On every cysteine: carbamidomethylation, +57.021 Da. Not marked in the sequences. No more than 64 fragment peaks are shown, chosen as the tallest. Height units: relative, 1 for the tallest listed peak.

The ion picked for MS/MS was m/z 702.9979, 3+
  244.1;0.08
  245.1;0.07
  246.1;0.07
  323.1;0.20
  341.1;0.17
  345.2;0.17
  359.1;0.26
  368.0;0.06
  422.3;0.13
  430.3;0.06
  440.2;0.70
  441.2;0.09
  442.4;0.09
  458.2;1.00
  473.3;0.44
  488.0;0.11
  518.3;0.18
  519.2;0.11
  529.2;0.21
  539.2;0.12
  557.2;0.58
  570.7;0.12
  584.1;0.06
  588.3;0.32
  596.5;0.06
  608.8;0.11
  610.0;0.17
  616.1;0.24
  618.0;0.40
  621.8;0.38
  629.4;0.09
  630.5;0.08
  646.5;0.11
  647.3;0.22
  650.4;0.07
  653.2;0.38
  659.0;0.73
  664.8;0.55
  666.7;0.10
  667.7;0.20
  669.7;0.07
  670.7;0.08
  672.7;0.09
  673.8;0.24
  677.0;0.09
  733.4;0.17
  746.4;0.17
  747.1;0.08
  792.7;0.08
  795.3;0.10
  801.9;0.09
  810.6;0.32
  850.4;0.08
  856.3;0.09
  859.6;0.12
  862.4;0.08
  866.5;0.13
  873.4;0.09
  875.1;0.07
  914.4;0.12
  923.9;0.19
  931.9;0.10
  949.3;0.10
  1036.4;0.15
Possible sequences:
* DENEKKEPTSSESKKQEGG (99%)
Mods: none | Calculated mass: 2105.9713 Da | Precursor mass error: +0.3 ppm | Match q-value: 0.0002 | Protein's organism: Schizosaccharomyces pombe
Fragment assignments:
| m/z | ion |
|---|---|
| 244.1 | y(3)-H2O |
| 341.1 | b(3)-H2O |
| 359.1 | b(3) |
| 488.0 | b(4) or b(13)+++ |
| 518.3 | y(5) |
| 616.1 | b(5) or b(16)+++ |
| 618.0 | y(12)++ |
| 621.8 | y(17)+++ |
| 629.4 | y(6)-NH3 |
| 646.5 | y(6) |
| 664.8 | y(18)+++ |
| 733.4 | y(7) |
| 746.4 | y(14)++ |
| 795.3 | b(14)++ |
| 810.6 | y(15)++ |
| 850.4 | b(15)-H2O++ |
| 856.3 | b(7)-NH3 |
| 859.6 | b(15)++ |
| 862.4 | y(8) |
| 873.4 | b(7) |
| 875.1 | y(16)++ |
| 931.9 | y(17)++ |
| 949.3 | y(9) |
| 1036.4 | y(10) |

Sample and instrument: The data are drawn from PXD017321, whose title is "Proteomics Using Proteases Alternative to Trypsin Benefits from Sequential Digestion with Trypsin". organism=Schizosaccharomyces pombe OY26. Experimental condition: strain: oy26; material: whole cell lysate; extract: in-gel digest with AspN. The sample was digested using Asp-N. Fragmentation was carried out by CID, with LTQ Orbitrap Elite as the instrument. MS2 resolution: low (0.5 m/z tolerance).